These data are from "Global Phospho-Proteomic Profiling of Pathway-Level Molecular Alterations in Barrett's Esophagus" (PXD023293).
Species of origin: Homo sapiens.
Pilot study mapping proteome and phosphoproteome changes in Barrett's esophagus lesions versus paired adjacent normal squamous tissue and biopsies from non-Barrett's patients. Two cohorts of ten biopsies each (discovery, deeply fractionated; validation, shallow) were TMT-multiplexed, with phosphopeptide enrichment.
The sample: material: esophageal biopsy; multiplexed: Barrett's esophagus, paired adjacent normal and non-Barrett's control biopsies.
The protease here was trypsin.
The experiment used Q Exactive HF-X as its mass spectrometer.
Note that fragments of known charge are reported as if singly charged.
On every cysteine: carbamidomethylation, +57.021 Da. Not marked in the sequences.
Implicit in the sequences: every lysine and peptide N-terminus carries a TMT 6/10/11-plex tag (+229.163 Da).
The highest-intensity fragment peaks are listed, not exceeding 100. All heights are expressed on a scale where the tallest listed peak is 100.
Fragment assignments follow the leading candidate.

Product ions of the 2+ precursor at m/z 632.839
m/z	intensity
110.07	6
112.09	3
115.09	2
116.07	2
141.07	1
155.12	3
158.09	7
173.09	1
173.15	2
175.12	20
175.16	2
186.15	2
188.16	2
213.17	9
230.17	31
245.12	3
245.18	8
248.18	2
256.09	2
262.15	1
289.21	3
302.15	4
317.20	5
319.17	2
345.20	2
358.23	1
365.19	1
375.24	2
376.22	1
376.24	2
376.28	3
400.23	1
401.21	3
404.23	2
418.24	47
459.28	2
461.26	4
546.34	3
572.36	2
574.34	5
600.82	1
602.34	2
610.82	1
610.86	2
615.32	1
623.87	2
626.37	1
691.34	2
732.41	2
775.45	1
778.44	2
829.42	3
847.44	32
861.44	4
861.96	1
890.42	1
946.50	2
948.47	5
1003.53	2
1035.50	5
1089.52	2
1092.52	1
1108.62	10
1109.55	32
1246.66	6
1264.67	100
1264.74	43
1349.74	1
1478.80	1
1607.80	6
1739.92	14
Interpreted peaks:
| m/z | ion |
|---|---|
| 112.09 | Imm-R-NH3 |
| 158.09 | y1-NH3 |
| 175.12 | y1 |
| 230.17 | cleaved tag |
| 245.12 | y2-NH3 |
| 262.15 | y2 |
| 289.21 | a1 |
| 302.15 | y3-NH3 |
| 317.20 | b1 |
| 319.17 | y3 |
| 376.24 | a2 |
| 400.23 | y4-H2O |
| 401.21 | y4-NH3 |
| 404.23 | b2 |
| 418.24 | y4 |
| 461.26 | b3 |
| 546.34 | a4 |
| 574.34 | b4 |
| 691.34 | y7 |
| 732.41 | b6 |
| 829.42 | b7-H2O |
| 847.44 | b7 |
| 861.44 | y9 |
| 946.50 | b8 |
| 948.47 | y10 |
| 1003.53 | b9 |
| 1264.67 | p |
Peptide candidates:
#1 SSGLGTDVGSR (confidence 0.99)
Elemental formula: C48[13C]4H90N15[15N]O20
Calculated mass: 1263.6622 Da
Protein's organism: Homo sapiens